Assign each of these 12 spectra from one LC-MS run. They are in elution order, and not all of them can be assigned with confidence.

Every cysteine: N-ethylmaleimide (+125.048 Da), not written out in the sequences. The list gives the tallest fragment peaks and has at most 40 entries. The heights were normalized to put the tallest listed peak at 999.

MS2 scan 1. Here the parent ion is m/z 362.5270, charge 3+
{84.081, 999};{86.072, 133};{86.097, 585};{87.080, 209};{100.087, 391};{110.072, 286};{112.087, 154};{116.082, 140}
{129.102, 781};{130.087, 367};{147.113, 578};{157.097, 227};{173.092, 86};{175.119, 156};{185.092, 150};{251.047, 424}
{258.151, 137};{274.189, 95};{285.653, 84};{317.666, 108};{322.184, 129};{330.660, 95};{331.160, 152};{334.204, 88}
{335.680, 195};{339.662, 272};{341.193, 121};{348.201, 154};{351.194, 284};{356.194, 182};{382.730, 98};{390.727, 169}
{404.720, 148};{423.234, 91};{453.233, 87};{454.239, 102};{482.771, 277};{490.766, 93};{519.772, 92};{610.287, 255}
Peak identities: nothing assigned
Candidate sequences: not identified
Measured neutral mass: 1084.559 Da

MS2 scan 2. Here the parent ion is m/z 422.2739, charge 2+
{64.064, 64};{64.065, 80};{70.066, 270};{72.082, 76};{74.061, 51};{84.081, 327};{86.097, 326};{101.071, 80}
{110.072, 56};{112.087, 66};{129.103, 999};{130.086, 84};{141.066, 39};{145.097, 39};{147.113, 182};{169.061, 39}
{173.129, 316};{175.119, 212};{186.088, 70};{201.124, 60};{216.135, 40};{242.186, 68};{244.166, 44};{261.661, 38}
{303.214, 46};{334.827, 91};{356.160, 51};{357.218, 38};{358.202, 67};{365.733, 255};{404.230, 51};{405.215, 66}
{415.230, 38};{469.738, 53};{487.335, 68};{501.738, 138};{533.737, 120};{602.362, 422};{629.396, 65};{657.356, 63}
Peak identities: [(175.119, "y(1) +R"), (303.214, "y(2) +K"), (487.335, "y(4) +AL"), (602.362, "y(5) +D"), (365.733, "y(6)^2 +K"), (242.186, "b(2) +LK"), (357.218, "b(3) +D"), (84.081, "K-NH3 immonium"), (86.097, "L/I immonium"), (112.087, "R-NH3 immonium")]
Candidate sequences:
1. LKDALKR	0.75
Measured neutral mass: 842.533 Da

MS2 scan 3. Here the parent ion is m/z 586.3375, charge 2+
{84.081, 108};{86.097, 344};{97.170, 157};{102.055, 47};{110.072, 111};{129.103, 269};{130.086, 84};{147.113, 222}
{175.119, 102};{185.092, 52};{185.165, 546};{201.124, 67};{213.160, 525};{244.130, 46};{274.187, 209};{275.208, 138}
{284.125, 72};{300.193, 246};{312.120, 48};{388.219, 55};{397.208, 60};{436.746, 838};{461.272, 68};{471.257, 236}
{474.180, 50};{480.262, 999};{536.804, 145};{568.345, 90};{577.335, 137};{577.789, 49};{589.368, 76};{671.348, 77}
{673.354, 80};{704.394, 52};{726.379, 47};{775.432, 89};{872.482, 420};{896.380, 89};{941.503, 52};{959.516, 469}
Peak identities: nothing assigned
Candidate sequences: unidentified
Measured neutral mass: 1170.660 Da

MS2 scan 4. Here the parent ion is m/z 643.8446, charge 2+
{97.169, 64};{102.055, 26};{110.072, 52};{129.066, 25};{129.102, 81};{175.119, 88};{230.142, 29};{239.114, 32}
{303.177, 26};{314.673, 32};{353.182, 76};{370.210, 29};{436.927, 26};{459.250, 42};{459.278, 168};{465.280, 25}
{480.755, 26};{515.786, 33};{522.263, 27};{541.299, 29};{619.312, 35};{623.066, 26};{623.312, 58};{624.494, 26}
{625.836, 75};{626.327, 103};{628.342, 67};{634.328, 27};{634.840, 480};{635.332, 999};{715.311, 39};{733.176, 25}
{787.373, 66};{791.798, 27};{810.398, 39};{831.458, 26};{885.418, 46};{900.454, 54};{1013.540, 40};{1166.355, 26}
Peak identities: [(175.119, "y(1) +R"), (303.177, "y(2) +Q"), (459.278, "y(3) +R"), (459.250, "y(7)^2"), (515.786, "y(8)^2 +L"), (370.210, "b(3) +QQL"), (787.373, "y(6)-NH3"), (900.454, "y(7)-NH3"), (1013.540, "y(8)-NH3"), (239.114, "b(2)-H2O"), (353.182, "b(3)-NH3"), (465.280, "b(4)-H2O"), (810.398, "b(7)-H2O"), (634.840, "precursor-H2O^2"), (635.332, "precursor-NH3^2"), (102.055, "E immonium")]
Candidate sequences:
1. QQLITEDRQR	0.90
Protein match: Kinesin-like protein Klp61F (Klp61F, P46863)
Measured neutral mass: 1285.675 Da

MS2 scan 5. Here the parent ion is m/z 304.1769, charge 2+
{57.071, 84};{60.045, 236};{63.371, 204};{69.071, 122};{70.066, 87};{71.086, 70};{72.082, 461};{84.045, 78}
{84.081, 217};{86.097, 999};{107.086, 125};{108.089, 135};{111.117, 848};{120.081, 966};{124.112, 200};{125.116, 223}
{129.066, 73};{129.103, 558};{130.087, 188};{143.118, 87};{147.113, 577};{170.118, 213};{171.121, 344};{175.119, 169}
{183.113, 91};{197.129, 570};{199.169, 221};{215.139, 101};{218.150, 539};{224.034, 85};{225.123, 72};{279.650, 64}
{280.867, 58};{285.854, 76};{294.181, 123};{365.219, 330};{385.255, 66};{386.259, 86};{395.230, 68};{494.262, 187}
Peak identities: nothing assigned
Candidate sequences: unassigned
Measured neutral mass: 606.339 Da

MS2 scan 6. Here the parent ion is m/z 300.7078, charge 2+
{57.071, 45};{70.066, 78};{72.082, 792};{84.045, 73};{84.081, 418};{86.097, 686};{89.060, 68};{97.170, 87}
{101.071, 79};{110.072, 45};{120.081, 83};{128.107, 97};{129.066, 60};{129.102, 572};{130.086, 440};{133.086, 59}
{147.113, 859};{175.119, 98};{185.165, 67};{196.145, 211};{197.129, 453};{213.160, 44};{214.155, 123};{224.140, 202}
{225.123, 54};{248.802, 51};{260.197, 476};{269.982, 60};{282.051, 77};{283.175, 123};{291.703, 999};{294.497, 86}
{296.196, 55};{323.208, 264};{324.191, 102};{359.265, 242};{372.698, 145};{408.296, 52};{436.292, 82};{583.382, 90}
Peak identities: nothing assigned
Candidate sequences: no confident match
Measured neutral mass: 599.401 Da

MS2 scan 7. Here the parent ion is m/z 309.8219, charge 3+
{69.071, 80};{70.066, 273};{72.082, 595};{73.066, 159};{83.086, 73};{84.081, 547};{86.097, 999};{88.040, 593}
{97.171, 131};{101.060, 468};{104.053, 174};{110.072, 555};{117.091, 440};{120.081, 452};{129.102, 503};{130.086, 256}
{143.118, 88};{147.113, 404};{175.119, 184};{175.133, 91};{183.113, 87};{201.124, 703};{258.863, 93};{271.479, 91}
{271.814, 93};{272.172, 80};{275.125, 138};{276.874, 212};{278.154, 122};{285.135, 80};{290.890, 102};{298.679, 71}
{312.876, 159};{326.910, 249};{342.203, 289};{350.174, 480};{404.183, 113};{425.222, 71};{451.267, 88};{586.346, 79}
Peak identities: nothing assigned
Candidate sequences: no peptide assigned
Measured neutral mass: 926.444 Da

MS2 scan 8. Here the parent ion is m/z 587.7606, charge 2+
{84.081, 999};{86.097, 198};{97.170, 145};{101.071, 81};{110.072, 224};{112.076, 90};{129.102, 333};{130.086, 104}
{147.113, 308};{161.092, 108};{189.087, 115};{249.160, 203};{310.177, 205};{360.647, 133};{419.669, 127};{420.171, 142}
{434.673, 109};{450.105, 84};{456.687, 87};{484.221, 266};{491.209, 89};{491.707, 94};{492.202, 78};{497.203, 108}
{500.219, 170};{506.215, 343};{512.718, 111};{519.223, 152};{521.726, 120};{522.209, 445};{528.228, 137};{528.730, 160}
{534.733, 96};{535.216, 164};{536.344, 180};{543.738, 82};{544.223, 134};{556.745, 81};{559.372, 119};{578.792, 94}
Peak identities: nothing assigned
Candidate sequences: no confident match
Measured neutral mass: 1173.507 Da

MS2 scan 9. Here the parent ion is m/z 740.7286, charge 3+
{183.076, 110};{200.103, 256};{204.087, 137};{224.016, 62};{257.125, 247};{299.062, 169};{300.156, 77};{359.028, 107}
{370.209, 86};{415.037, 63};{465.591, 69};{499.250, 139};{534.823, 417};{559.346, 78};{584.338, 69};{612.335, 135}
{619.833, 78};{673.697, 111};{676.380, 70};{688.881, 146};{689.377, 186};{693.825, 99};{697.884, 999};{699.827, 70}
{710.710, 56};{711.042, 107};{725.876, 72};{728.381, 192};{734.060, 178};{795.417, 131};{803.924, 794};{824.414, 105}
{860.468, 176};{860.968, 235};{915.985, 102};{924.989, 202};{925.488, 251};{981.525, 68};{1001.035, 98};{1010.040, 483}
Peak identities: nothing assigned
Candidate sequences: none found
Measured neutral mass: 2219.164 Da
Several fragments fit a peptide of similar m/z: AQGLEIPDPNDKRPTRPGTR [z=3] - b(2) 200.103, b(3) 257.125, b(4) 370.209, b(5) 499.250, b(6) 612.335, b(8) 824.414

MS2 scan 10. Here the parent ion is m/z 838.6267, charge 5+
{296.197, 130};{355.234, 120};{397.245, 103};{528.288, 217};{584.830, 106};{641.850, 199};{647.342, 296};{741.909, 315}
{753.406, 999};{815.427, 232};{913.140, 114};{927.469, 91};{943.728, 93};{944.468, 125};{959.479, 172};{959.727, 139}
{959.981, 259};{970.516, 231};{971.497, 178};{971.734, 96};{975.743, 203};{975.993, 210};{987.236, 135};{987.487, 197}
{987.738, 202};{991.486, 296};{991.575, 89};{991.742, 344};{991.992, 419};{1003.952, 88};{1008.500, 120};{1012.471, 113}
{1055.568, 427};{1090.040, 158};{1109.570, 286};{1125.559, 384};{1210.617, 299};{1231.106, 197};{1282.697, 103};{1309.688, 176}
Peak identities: nothing assigned
Candidate sequences: no confident match
Measured neutral mass: 4188.097 Da

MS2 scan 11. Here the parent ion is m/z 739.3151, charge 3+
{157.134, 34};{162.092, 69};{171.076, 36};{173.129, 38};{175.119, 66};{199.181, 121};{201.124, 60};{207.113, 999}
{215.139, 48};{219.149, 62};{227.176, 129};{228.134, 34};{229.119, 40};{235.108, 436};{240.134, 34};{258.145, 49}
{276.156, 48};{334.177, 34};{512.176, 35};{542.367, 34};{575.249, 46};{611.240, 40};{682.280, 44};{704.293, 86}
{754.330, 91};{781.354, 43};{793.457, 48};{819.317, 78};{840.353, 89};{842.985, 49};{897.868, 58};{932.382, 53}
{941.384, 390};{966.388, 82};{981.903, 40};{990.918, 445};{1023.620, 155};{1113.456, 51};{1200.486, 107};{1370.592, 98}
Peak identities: nothing assigned
Candidate sequences: no reliable match
Measured neutral mass: 2214.923 Da

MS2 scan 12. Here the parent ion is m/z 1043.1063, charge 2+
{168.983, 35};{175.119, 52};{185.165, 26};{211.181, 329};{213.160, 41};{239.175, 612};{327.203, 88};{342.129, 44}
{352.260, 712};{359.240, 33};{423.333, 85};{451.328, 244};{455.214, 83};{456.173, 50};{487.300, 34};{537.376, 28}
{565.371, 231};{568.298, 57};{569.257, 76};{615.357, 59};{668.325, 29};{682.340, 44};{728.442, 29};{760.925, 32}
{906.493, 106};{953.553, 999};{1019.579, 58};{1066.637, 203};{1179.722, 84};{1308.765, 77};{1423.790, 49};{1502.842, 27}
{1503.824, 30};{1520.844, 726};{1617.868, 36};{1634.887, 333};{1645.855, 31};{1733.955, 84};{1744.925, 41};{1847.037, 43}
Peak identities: nothing assigned
Candidate sequences: unknown
Measured neutral mass: 2084.198 Da

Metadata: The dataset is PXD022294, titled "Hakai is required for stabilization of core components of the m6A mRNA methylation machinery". Taxonomy: Drosophila melanogaster. Recorded for this sample: strain: S2R+; material: cells; genotype: control knockdown (lacZ dsRNA). Digested with trypsin. Instrument = Q Exactive Plus; fragmentation = HCD.